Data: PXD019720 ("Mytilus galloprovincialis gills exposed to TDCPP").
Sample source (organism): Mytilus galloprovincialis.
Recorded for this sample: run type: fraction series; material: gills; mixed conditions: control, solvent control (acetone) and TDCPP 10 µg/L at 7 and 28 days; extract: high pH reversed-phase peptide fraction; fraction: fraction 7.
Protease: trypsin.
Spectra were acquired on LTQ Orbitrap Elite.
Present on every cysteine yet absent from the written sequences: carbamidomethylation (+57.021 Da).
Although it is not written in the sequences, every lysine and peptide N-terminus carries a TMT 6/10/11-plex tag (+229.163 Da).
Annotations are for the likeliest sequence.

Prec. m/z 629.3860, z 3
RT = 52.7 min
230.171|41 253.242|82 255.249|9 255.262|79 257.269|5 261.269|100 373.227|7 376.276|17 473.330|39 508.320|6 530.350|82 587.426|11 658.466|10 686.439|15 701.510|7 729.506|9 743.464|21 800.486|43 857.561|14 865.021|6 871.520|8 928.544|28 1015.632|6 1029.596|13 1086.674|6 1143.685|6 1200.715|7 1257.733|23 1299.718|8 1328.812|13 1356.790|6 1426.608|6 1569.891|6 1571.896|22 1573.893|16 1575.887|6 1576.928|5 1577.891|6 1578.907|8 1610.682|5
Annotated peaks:
y1	376.276
y2	473.330
y3	530.350
y5	686.439
y6	743.464
y7	800.486
y8	871.520
y9	928.544
y10	1029.596
y13	1299.718
b1	587.426
b2	658.466
b3	729.506
b4	857.561
b6	1015.632
b6^2	508.320
b7	1086.674
b8	1143.685
b9	1200.715
b10	1257.733
b11	1356.790
a3	701.510
a11	1328.812
cleaved tag	230.171
Putative peptide: KAAQTGAGGGVGPK 0.99
Modified residues: only the fixed ones; Calculated monoisotopic mass: 1885.1354 Da; Mass error: +0.4 ppm; Share of listed intensity explained: 54%; Bond coverage: 13 of 13; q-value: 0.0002